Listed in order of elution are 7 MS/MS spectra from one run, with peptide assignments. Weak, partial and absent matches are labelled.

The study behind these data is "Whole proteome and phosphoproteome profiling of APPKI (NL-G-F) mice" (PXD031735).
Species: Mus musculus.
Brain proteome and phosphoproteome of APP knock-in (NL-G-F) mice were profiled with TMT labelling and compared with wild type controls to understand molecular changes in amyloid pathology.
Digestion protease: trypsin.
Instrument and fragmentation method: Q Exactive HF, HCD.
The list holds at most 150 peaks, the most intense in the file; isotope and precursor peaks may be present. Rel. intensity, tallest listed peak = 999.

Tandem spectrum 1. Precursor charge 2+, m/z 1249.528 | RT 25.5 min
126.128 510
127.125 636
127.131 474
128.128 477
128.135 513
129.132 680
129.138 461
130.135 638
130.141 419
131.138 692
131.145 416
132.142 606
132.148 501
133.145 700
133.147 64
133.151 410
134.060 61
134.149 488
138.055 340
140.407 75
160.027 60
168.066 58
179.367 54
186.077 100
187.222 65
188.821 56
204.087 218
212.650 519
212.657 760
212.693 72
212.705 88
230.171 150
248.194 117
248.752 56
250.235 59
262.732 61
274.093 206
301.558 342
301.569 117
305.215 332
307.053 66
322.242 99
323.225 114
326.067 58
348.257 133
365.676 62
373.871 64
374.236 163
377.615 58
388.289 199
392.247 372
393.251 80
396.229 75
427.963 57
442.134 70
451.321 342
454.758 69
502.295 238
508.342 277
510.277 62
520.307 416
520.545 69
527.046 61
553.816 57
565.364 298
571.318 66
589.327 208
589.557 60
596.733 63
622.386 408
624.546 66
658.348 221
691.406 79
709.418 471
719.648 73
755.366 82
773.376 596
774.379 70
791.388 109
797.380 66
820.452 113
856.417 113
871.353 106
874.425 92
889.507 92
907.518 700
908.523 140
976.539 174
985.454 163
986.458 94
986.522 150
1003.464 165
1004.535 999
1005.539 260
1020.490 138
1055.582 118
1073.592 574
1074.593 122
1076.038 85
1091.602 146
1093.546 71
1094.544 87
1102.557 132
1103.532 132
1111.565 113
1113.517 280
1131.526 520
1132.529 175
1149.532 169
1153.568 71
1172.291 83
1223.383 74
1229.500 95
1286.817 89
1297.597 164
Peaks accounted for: 451.321 [y1 +K(tmtpro)]; 508.342 [y2 +G]; 565.364 [y3 +G]; 622.386 [y4 +G]; 709.418 [y5 +S]; 907.518 [y7 +PT]; 392.247 [b1 +(tmtpro)-S]; 520.307 [b2 +Q]; 691.406 [y5-H2O]; 889.507 [y7-H2O]; 976.539 [y8-H3PO4]; 1073.592 [y9-H3PO4]; 1153.568 [y9-H2O]; 502.295 [b2-H2O]; 589.327 [b3-H3PO4]; 791.388 [b5-H3PO4]; 871.353 [b5-H2O]; 1229.500 [b8-H3PO4]; 305.215 [intact tag]; 126.128 [reporter ion]; 127.125 [reporter ion]; 127.131 [reporter ion]; 128.128 [reporter ion]; 128.135 [reporter ion]; 129.132 [reporter ion]; 129.138 [reporter ion]; 130.135 [reporter ion]; 130.141 [reporter ion]; 131.138 [reporter ion]; 131.145 [reporter ion]; 132.142 [reporter ion]; 132.148 [reporter ion]; 133.145 [reporter ion]; 133.147 [reporter ion]; 133.151 [reporter ion]; 134.149 [reporter ion]; 393.251 [b1 M+1]; 908.523 [y7 M+1]; 1074.593 [y9-H3PO4 M+1]
Suggested sequence: (tmtpro)-SQS(ph)SDT(ph)EQPS(ph)PTSGGGK(tmtpro) (prob. 0.65) or (tmtpro)-SQSS(ph)DT(ph)EQPS(ph)PTSGGGK(tmtpro) (prob. 0.25) or (tmtpro)-SQS(ph)S(ph)DTEQPS(ph)PTSGGGK(tmtpro) (prob. 0.10)
Too few site-determining ions to place the modification firmly.

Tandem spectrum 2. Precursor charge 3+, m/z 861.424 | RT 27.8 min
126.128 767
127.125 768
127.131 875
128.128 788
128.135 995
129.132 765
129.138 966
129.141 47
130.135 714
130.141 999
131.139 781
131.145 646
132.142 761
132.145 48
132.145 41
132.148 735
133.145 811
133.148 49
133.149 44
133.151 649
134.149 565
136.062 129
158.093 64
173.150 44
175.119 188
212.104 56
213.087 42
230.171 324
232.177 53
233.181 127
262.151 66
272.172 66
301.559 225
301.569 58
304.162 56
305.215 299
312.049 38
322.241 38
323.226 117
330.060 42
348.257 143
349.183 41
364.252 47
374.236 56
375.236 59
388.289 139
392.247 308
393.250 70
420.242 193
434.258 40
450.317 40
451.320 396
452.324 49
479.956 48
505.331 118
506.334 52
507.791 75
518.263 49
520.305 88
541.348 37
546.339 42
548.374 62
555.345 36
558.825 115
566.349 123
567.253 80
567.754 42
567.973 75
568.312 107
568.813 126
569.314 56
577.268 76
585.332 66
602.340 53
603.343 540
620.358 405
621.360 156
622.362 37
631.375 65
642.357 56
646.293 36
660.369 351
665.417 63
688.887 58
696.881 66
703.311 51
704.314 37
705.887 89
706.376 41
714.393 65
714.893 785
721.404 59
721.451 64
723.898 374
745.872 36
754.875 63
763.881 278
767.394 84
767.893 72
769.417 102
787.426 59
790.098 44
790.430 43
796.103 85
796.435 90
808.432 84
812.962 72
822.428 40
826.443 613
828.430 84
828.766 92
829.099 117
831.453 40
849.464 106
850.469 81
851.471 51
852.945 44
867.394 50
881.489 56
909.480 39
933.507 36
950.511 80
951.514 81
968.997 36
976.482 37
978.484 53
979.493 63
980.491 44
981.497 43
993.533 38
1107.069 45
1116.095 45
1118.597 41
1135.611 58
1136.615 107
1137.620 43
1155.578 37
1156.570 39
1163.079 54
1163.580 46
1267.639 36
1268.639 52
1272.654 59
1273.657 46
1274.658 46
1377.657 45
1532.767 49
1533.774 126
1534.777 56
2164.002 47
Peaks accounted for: 175.119 [y1 +R]; 262.151 [y2 +S]; 349.183 [y3 +S]; 577.268 [y5 +NN]; 392.247 [b1 +(tmtpro)-S]; 505.331 [b2 +I]; 620.358 [b3 +D]; 721.404 [b4 +T]; 849.464 [b5 +Q]; 950.511 [b6 +T]; 158.093 [y1-NH3]; 646.293 [y6-H3PO4]; 703.311 [y7-H3PO4]; 1135.611 [y8-H3PO4]; 568.312 [y8-H3PO4^2+]; 1532.767 [y13-H3PO4]; 831.453 [b5-H2O]; 881.489 [b12-H2O^2+]; 364.252 [a1]; 305.215 [intact tag]; 126.128 [reporter ion]; 127.125 [reporter ion]; 127.131 [reporter ion]; 128.128 [reporter ion]; 128.135 [reporter ion]; 129.132 [reporter ion]; 129.138 [reporter ion]; 129.141 [reporter ion]; 130.135 [reporter ion]; 130.141 [reporter ion]; 131.139 [reporter ion]; 131.145 [reporter ion]; 132.142 [reporter ion]; 132.145 [reporter ion]; 132.145 [reporter ion]; 132.148 [reporter ion]; 133.145 [reporter ion]; 133.148 [reporter ion]; 133.149 [reporter ion]; 133.151 [reporter ion]; 134.149 [reporter ion]; 393.250 [b1 M+1]; 506.334 [b2 M+1]; 568.813 [y8-H3PO4^2+ M+1]; 569.314 [y8-H3PO4^2+ M+2]; 621.360 [b3 M+1]; 622.362 [b3 M+2]; 704.314 [y7-H3PO4 M+1]; 850.469 [b5 M+1]; 851.471 [b5 M+2]; 951.514 [b6 M+1]; 1136.615 [y8-H3PO4 M+1]; 1137.620 [y8-H3PO4 M+2]; 1533.774 [y13-H3PO4 M+1]; 1534.777 [y13-H3PO4 M+2]
Suggested sequence: (tmtpro)-SIDTQTPGGADK(tmtpro)GS(ph)NNSSR at M+2 (prob. 0.98)

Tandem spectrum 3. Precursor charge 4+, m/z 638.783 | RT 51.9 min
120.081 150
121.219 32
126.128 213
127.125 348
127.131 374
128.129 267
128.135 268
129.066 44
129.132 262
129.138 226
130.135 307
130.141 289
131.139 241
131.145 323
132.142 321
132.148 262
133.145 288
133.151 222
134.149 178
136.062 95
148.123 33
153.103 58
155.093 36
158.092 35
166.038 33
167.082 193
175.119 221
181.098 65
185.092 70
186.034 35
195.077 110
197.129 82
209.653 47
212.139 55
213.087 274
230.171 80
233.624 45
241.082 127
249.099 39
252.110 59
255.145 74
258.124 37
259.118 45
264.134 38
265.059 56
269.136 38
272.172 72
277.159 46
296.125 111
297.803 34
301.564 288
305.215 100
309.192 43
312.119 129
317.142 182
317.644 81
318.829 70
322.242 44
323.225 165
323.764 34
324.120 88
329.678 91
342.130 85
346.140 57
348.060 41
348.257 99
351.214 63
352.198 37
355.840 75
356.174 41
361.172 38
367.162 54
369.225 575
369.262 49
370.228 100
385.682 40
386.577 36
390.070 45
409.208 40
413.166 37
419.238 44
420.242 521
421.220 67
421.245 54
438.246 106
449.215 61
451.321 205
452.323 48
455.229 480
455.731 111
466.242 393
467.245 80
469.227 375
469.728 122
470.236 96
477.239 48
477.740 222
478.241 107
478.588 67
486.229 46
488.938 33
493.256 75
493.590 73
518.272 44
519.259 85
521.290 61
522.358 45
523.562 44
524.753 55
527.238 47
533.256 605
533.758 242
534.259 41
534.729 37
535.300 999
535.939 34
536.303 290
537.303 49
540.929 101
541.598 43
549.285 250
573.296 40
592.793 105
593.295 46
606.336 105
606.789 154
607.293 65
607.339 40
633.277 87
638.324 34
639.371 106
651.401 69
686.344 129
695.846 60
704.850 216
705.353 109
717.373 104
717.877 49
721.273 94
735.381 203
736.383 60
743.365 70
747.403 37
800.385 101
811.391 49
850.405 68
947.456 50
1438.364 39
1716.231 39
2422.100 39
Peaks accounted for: 175.119 [y1 +R]; 272.172 [y2 +P]; 369.225 [y3 +P]; 633.277 [y5 +PS(ph)]; 317.142 [y5^2+]; 420.242 [b1 +(tmtpro)-D]; 549.285 [b2 +E]; 686.344 [b3 +H]; 743.365 [b4 +G]; 800.385 [b5 +G]; 469.227 [b6^2+ +H]; 533.256 [b7^2+ +Q]; 355.840 [b7^3+]; 606.789 [b8^2+ +F]; 158.092 [y1-NH3]; 255.145 [y2-NH3]; 351.214 [y3-H2O]; 352.198 [y3-NH3]; 438.246 [y4-H3PO4]; 535.300 [y5-H3PO4]; 606.336 [y6-H3PO4]; 735.381 [y7-H3PO4]; 850.405 [y8-H3PO4]; 947.456 [y9-H3PO4]; 704.850 [b10-H3PO4^2+]; 521.290 [a2]; 185.092 [int PD-CO]; 213.087 [int PD]; 252.110 [int HGG]; 265.059 [int PS(ph)]; 324.120 [int PDE-H2O]; 342.130 [int PDE]; 413.166 [int PDEA]; 120.081 [imm F]; 305.215 [intact tag]; 126.128 [reporter ion]; 127.125 [reporter ion]; 127.131 [reporter ion]; 128.129 [reporter ion]; 128.135 [reporter ion]; 129.132 [reporter ion]; 129.138 [reporter ion]; 130.135 [reporter ion]; 130.141 [reporter ion]; 131.139 [reporter ion]; 131.145 [reporter ion]; 132.142 [reporter ion]; 132.148 [reporter ion]; 133.145 [reporter ion]; 133.151 [reporter ion]; 134.149 [reporter ion]; 317.644 [y5^2+ M+1]; 356.174 [b7^3+ M+1]; 370.228 [y3 M+1]; 421.245 [b1 M+1]; 469.728 [b6^2+ M+1]; 533.758 [b7^2+ M+1]; 534.259 [b7^2+ M+2]; 536.303 [y5-H3PO4 M+1]; 537.303 [y5-H3PO4 M+2]; 607.293 [b8^2+ M+1]; 607.339 [y6-H3PO4 M+1]; 705.353 [b10-H3PO4^2+ M+1]; 736.383 [y7-H3PO4 M+1]
Suggested sequence: (tmtpro)-DEHGGHQFLT(ph)PDEAPS(ph)PPR at M+1 (prob. 0.99)

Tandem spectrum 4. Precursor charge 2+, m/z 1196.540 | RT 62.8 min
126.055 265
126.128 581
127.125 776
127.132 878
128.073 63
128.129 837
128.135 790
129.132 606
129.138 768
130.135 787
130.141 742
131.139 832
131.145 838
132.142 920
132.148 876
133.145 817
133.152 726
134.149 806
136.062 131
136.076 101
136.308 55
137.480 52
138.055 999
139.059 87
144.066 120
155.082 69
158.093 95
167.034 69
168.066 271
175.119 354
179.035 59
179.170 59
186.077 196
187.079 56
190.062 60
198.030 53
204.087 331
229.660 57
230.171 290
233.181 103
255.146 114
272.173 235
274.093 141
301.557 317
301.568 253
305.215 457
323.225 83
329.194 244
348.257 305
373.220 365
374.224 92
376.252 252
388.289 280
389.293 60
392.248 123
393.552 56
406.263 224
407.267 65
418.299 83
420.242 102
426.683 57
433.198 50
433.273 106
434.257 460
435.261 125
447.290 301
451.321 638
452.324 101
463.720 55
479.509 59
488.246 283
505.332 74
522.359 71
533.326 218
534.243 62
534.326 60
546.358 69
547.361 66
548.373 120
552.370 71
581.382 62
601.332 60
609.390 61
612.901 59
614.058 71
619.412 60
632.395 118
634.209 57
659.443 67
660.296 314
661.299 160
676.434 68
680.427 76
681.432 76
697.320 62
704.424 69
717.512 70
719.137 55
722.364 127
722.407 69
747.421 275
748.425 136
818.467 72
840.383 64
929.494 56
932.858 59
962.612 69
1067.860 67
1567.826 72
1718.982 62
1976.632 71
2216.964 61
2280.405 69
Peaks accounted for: 175.119 [y1 +R]; 272.173 [y2 +P]; 373.220 [y3 +T]; 488.246 [y4 +D]; 660.296 [y6 +GD]; 434.257 [b1 +(tmtpro)-E]; 533.326 [b2 +V]; 632.395 [b3 +V]; 747.421 [b4 +D]; 158.093 [y1-NH3]; 255.146 [y2-NH3]; 406.263 [a1]; 505.332 [a2]; 305.215 [intact tag]; 126.128 [reporter ion]; 127.125 [reporter ion]; 127.132 [reporter ion]; 128.129 [reporter ion]; 128.135 [reporter ion]; 129.132 [reporter ion]; 129.138 [reporter ion]; 130.135 [reporter ion]; 130.141 [reporter ion]; 131.139 [reporter ion]; 131.145 [reporter ion]; 132.142 [reporter ion]; 132.148 [reporter ion]; 133.145 [reporter ion]; 133.152 [reporter ion]; 134.149 [reporter ion]; 374.224 [y3 M+1]; 407.267 [a1 M+1]; 435.261 [b1 M+1]; 534.326 [b2 M+1]; 661.299 [y6 M+1]; 748.425 [b4 M+1]
Suggested sequence: (tmtpro)-EVVDT(ph)LSNGSETDGDDTPR at M+1 (prob. 0.70) or (tmtpro)-EVVDTLS(ph)NGSETDGDDTPR at M+1 (prob. 0.15)
Too few site-determining ions to place the modification firmly.

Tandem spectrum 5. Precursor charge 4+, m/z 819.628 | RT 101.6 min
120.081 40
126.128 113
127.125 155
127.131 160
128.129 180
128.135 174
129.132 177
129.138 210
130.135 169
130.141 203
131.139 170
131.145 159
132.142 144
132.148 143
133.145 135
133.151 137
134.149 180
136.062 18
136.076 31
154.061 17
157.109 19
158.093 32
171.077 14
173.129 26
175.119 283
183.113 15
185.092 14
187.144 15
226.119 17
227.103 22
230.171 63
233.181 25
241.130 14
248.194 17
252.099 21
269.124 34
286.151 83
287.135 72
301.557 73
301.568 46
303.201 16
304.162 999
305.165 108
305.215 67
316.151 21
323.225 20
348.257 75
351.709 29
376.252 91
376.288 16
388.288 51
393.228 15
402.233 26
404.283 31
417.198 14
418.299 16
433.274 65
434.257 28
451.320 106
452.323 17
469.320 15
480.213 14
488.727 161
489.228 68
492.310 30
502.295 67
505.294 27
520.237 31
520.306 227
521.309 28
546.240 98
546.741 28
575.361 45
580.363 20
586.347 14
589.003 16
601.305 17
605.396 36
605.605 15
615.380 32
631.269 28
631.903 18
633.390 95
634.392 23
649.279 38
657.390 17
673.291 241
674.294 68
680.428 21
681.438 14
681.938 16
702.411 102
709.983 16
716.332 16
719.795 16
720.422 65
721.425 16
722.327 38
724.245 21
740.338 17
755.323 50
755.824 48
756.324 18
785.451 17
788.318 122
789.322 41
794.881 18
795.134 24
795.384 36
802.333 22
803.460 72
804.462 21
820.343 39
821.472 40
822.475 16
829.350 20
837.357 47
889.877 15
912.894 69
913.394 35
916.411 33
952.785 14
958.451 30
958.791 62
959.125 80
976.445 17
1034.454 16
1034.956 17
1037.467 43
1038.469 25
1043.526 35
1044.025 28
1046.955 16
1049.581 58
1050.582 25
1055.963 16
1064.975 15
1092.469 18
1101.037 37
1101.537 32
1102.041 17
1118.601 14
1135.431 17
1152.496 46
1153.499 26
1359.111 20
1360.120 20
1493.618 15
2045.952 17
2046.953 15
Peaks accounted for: 175.119 [y1 +R]; 304.162 [y2 +E]; 520.237 [y4 +TD]; 649.279 [y5 +E]; 976.445 [y8 +GNR]; 488.727 [y8^2+]; 546.240 [y9^2+ +D]; 376.252 [b1 +(tmtpro)-A]; 433.274 [b2 +G]; 520.306 [b3 +S]; 633.390 [b4 +I]; 720.422 [b5 +S]; 821.472 [b6 +T]; 1049.581 [b8 +LD]; 157.109 [y1-H2O]; 158.093 [y1-NH3]; 286.151 [y2-H2O]; 287.135 [y2-NH3]; 631.269 [y5-H2O]; 480.213 [y8-NH3^2+]; 719.795 [y12-H3PO4^2+]; 502.295 [b3-H2O]; 615.380 [b4-H2O]; 702.411 [b5-H2O]; 803.460 [b6-H2O]; 1118.601 [b9-H2O]; 1043.526 [b17-H3PO4^2+]; 1101.037 [b18-H3PO4^2+]; 348.257 [a1]; 492.310 [a3]; 605.396 [a4]; 794.881 [precursor-H3PO4^4+]; 316.151 [int LDS]; 417.198 [int STLD]; 120.081 [imm F]; 136.076 [imm Y]; 305.215 [intact tag]; 126.128 [reporter ion]; 127.125 [reporter ion]; 127.131 [reporter ion]; 128.129 [reporter ion]; 128.135 [reporter ion]; 129.132 [reporter ion]; 129.138 [reporter ion]; 130.135 [reporter ion]; 130.141 [reporter ion]; 131.139 [reporter ion]; 131.145 [reporter ion]; 132.142 [reporter ion]; 132.148 [reporter ion]; 133.145 [reporter ion]; 133.151 [reporter ion]; 134.149 [reporter ion]; 305.165 [y2 M+1]; 489.228 [y8^2+ M+1]; 521.309 [b3 M+1]; 546.741 [y9^2+ M+1]; 634.392 [b4 M+1]; 721.425 [b5 M+1]; 795.134 [precursor-H3PO4^4+ M+1]; 795.384 [precursor-H3PO4^4+ M+2]; 804.462 [b6-H2O M+1]; 822.475 [b6 M+1]; 1044.025 [b17-H3PO4^2+ M+1]; 1050.582 [b8 M+1]; 1101.537 [b18-H3PO4^2+ M+1]; 1102.041 [b18-H3PO4^2+ M+2]
Suggested sequence: (tmtpro)-AGSISTLDSLDFARYS(ph)DDGNRETDER at M+1 (prob. 0.85) or (tmtpro)-AGSISTLDS(ph)LDFARYSDDGNRETDER at M+1 (prob. 0.10)
Too few site-determining ions to place the modification firmly.

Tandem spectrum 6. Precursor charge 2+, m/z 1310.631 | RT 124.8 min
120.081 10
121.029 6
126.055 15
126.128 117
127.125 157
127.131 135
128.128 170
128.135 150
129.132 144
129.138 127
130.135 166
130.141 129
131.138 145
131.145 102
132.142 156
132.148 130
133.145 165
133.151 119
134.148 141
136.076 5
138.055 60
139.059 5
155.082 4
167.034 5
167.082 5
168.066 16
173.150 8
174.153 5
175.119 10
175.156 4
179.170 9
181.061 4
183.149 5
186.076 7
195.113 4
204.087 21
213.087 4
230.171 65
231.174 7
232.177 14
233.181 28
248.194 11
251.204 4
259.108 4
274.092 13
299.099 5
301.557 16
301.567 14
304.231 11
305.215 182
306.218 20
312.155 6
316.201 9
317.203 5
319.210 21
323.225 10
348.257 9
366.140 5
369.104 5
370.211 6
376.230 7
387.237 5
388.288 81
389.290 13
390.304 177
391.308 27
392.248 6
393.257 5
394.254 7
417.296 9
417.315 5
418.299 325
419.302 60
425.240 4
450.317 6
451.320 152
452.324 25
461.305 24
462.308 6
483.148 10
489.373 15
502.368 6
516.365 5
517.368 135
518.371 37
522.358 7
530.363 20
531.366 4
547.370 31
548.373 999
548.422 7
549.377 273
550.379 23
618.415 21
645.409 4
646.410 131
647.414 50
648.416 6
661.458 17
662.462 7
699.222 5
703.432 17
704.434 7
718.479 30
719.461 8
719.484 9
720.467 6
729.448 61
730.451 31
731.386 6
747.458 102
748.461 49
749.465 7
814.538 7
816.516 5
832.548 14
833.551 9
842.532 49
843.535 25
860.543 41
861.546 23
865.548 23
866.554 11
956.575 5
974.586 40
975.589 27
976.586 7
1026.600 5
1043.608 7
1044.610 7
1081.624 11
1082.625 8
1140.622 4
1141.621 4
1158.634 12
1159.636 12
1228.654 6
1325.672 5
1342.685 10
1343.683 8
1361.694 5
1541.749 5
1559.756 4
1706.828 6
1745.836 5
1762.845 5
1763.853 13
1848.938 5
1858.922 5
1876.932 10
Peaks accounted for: 451.320 [y1 +K(tmtpro)]; 548.373 [y2 +P]; 661.458 [y3 +I]; 718.479 [y4 +G]; 865.548 [y5 +F]; 1081.624 [y7 +SE]; 418.299 [b1 +(tmtpro)-I]; 517.368 [b2 +V]; 646.410 [b3 +E]; 747.458 [b4 +T]; 860.543 [b5 +I]; 974.586 [b6 +N]; 530.363 [y2-H2O]; 729.448 [b4-H2O]; 842.532 [b5-H2O]; 956.575 [b6-H2O]; 1043.608 [b7-H3PO4]; 1158.634 [b8-H3PO4]; 390.304 [a1]; 489.373 [a2]; 618.415 [a3]; 719.461 [a4]; 832.548 [a5]; 120.081 [imm F]; 305.215 [intact tag]; 126.128 [reporter ion]; 127.125 [reporter ion]; 127.131 [reporter ion]; 128.128 [reporter ion]; 128.135 [reporter ion]; 129.132 [reporter ion]; 129.138 [reporter ion]; 130.135 [reporter ion]; 130.141 [reporter ion]; 131.138 [reporter ion]; 131.145 [reporter ion]; 132.142 [reporter ion]; 132.148 [reporter ion]; 133.145 [reporter ion]; 133.151 [reporter ion]; 134.148 [reporter ion]; 306.218 [intact tag M+1]; 391.308 [a1 M+1]; 419.302 [b1 M+1]; 452.324 [y1 M+1]; 518.371 [b2 M+1]; 531.366 [y2-H2O M+1]; 549.377 [y2 M+1]; 550.379 [y2 M+2]; 647.414 [b3 M+1]; 648.416 [b3 M+2]; 662.462 [y3 M+1]; 719.484 [y4 M+1]; 720.467 [a4 M+1]; 730.451 [b4-H2O M+1]; 748.461 [b4 M+1]; 749.465 [b4 M+2]; 833.551 [a5 M+1]; 843.535 [b5-H2O M+1]; 861.546 [b5 M+1]; 866.554 [y5 M+1]; 975.589 [b6 M+1]; 976.586 [b6 M+2]; 1044.610 [b7-H3PO4 M+1]; 1082.625 [y7 M+1]; 1159.636 [b8-H3PO4 M+1]
Suggested sequence: (tmtpro)-IVETINS(ph)DS(ph)DSEFGIPK(tmtpro) at M+1 (prob. 0.95)

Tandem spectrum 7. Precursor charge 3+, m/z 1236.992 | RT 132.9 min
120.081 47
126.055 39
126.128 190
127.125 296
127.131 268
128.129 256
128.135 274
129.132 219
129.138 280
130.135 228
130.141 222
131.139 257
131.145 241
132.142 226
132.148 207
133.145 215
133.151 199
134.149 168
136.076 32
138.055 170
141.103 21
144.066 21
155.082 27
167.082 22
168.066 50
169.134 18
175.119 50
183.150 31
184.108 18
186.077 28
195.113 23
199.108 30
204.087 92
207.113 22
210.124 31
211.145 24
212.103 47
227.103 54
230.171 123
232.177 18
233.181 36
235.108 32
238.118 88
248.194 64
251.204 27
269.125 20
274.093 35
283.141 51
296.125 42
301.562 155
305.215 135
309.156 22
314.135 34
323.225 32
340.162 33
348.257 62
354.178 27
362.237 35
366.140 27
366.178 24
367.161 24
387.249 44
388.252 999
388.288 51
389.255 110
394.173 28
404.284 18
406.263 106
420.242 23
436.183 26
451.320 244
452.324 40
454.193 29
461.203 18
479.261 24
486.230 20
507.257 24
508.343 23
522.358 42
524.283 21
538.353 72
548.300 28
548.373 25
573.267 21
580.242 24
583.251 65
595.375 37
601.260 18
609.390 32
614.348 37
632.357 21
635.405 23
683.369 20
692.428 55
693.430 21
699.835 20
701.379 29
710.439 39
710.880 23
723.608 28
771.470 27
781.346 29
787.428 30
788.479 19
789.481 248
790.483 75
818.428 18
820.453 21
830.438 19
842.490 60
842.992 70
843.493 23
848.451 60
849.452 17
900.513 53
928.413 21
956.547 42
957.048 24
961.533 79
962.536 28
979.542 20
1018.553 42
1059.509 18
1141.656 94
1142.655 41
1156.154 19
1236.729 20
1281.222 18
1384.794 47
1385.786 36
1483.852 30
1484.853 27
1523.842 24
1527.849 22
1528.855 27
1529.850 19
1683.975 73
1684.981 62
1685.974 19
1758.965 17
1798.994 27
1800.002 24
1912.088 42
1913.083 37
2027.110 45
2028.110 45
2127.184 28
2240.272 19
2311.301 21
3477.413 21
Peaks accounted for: 451.320 [y1 +K(tmtpro)]; 538.353 [y2 +S]; 595.375 [y3 +G]; 692.428 [y4 +P]; 789.481 [y5 +P]; 1141.656 [y9]; 1384.794 [y11 +SR]; 1483.852 [y12 +V]; 1683.975 [y14 +SL]; 842.490 [y14^2+]; 1798.994 [y15 +D]; 1912.088 [y16 +L]; 956.547 [y16^2+]; 2027.110 [y17 +D]; 486.230 [b1 +(tmtpro)-T(ph)]; 1059.509 [b6]; 771.470 [y5-H2O]; 614.348 [b3-H3PO4]; 701.379 [b4-H3PO4]; 781.346 [b4-H2O]; 848.451 [b5-H3PO4]; 928.413 [b5-H2O]; 961.533 [b6-H3PO4]; 1018.553 [b7-H3PO4]; 269.125 [int GPN]; 283.141 [int PNA]; 296.125 [int PES-H2O]; 314.135 [int PES]; 340.162 [int GPNA]; 354.178 [int PNAA]; 461.203 [int PESF]; 120.081 [imm F]; 305.215 [intact tag]; 126.128 [reporter ion]; 127.125 [reporter ion]; 127.131 [reporter ion]; 128.129 [reporter ion]; 128.135 [reporter ion]; 129.132 [reporter ion]; 129.138 [reporter ion]; 130.135 [reporter ion]; 130.141 [reporter ion]; 131.139 [reporter ion]; 131.145 [reporter ion]; 132.142 [reporter ion]; 132.148 [reporter ion]; 133.145 [reporter ion]; 133.151 [reporter ion]; 134.149 [reporter ion]; 452.324 [y1 M+1]; 693.430 [y4 M+1]; 790.483 [y5 M+1]; 842.992 [y14^2+ M+1]; 843.493 [y14^2+ M+2]; 849.452 [b5-H3PO4 M+1]; 957.048 [y16^2+ M+1]; 962.536 [b6-H3PO4 M+1]; 1142.655 [y9 M+1]; 1385.786 [y11 M+1]; 1484.853 [y12 M+1]; 1684.981 [y14 M+1]; 1685.974 [y14 M+2]; 1800.002 [y15 M+1]; 1913.083 [y16 M+1]; 2028.110 [y17 M+1]
Suggested sequence: (tmtpro)-T(ph)PESFLGPNAALVDLDSLVSRPGPTPPGSK(tmtpro) at M+1 (prob. 0.75) or (tmtpro)-TPES(ph)FLGPNAALVDLDSLVSRPGPTPPGSK(tmtpro) at M+1 (prob. 0.25)
Too few site-determining ions to place the modification firmly.